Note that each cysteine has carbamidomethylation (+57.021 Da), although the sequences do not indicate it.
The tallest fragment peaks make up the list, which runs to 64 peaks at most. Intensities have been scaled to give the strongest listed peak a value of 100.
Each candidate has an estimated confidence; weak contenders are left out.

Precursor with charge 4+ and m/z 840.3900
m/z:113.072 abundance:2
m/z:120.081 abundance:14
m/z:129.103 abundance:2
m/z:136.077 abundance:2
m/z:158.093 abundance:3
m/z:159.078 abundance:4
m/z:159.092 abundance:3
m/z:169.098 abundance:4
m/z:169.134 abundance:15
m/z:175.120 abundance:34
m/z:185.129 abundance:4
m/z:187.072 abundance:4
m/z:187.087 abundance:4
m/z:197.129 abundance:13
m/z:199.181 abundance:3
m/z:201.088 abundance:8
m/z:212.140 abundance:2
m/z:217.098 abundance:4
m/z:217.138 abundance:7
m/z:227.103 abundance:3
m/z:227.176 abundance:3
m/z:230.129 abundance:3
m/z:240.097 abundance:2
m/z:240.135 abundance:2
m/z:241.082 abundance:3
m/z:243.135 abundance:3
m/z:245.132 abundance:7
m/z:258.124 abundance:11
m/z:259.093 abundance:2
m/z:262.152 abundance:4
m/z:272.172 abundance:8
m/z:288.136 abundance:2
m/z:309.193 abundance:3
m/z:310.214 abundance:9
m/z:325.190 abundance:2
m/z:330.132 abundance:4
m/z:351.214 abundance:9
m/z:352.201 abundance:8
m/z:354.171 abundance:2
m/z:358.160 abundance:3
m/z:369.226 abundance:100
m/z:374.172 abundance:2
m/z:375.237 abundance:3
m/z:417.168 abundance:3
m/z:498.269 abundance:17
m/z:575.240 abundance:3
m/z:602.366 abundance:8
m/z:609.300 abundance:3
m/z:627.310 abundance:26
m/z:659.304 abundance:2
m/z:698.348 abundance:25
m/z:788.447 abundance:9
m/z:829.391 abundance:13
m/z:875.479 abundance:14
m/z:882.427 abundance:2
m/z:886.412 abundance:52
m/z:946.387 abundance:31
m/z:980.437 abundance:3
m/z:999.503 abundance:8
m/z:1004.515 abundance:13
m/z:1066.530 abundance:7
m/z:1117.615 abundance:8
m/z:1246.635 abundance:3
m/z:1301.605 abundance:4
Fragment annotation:
* 175.120 = y1 +R
* 272.172 = y2 +P
* 369.226 = y3 +P
* 498.269 = y4 +E
* 627.310 = y5 +E
* 698.348 = y6 +A
* 829.391 = y7 +M
* 886.412 = y8 +G
* 999.503 = y9 +L
* 187.072 = b2 +DA
* 946.387 = b9
* 158.093 = y1-NH3
* 351.214 = y3-H2O
* 352.201 = y3-NH3
* 609.300 = y5-H2O
* 159.078 = a2
* 185.129 = int(AL)
* 199.181 = int(LL-CO)
* 201.088 = int(AE)
* 227.103 = int(EP)
* 227.176 = int(LL)
* 241.082 = int(EE-H2O)
* 245.132 = int(PF)
* 259.093 = int(EE)
* 330.132 = int(AEE)
* 374.172 = int(PFE)
* 120.081 = F immonium
Candidate peptides: {"DASSQEGRDPGRPFESSGEVSALLGMAEEPPR": "90%"}
Mods: none
Formula: C139H220N42O53S
Source protein: Dynein axonemal assembly factor 8 (DNAAF8, Q8IYS4)
Organism: Homo sapiens

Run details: The material is from Homo sapiens. Protein cleavage by trypsin. The data were collected using HCD fragmentation.